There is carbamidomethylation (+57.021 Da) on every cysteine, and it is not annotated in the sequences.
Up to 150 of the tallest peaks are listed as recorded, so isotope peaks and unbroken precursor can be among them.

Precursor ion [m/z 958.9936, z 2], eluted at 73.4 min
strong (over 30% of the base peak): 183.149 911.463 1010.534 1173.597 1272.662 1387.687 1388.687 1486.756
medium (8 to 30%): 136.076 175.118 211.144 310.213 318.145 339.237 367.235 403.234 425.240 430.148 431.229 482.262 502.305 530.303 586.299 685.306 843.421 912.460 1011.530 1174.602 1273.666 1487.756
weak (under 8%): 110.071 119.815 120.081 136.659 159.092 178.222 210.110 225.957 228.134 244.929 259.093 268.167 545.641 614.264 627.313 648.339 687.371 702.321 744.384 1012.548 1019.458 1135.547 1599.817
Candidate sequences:
#1 YGPIVDVYVPLDFYTR [firm]
Elemental formula: C93H133N19O25; Theoretical neutral mass: 1915.9720 Da; Precursor error: +0.3 ppm; Intensity explained: 84%; Bond coverage: 9 of 15; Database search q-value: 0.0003; Protein: Serine/arginine-rich splicing factor 10 (SRSF10, O75494); Location: 33-48; Organism: Homo sapiens
Matched peaks:
1387.69	y11
911.46	y7
1173.60	y9
1486.76	y12
1388.69	y11 M+1
1010.53	y8
183.15	int(PI-28)
1272.66	y10
586.30	y4
403.23	a4
1487.76	y12 M+1
1174.60	y9 M+1
912.46	y7 M+1
1273.67	y10 M+1
211.14	int(PI)
431.23	b4
1011.53	y8 M+1
318.15	b3
502.31	a5
425.24	int(PIVD)
367.24	int(GPIV)
310.21	int(PIV)
530.30	b5
136.08	immonium Y
175.12	y1
627.31	b6-18
268.17	int(GPI)
120.08	immonium F
687.37	int(PIVDVY)
744.38	b7

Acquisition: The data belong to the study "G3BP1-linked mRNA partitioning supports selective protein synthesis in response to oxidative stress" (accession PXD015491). This one is from Homo sapiens. The sample: strain: PC-3; material: cells; extract: streptavidin pull-down of APEX-biotinylated proteins; silac mix: light empty-vector APEX control and heavy APEX-G3BP1. For digestion, trypsin was used. For these measurements the instrument was Orbitrap Fusion Lumos and fragmentation was done by HCD.